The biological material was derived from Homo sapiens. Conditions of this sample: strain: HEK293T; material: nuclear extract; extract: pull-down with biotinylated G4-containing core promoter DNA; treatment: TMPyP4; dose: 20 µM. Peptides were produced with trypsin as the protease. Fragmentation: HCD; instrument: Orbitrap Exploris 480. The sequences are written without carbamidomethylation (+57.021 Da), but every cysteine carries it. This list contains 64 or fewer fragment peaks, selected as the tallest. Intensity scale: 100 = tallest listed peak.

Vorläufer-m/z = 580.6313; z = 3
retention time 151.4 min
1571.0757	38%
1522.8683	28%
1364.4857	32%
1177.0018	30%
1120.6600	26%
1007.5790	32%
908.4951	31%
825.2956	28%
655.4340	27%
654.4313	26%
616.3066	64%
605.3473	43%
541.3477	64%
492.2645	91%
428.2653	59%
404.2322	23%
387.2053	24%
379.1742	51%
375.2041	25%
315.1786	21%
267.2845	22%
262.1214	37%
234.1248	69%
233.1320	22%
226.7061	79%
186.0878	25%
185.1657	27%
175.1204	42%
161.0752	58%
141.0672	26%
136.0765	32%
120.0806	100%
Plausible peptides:
#1 NFLSQATMEIIIGM(+15.99)R | fairly high
PTMs: oxidation on M14 | Monoisotopic mass: 1738.8746 Da | Precursor mass error: -1.5 ppm | Protein: 3'-5' RNA helicase YTHDC2 (YTHDC2, Q9H6S0) | Precursor neutral mass: 1738.872 Da
Peak identities: 120.0806 (imm(F)); 492.2645 (y4); 234.1248 (a2); 541.3477 (y5-CH4SO); 428.2653 (y4-CH4SO); 379.1742 (y3); 605.3473 (y5); 175.1204 (y1); 262.1214 (b2); 654.4313 (y6-CH4SO); 375.2041 (b3); 315.1786 (y3-CH4SO)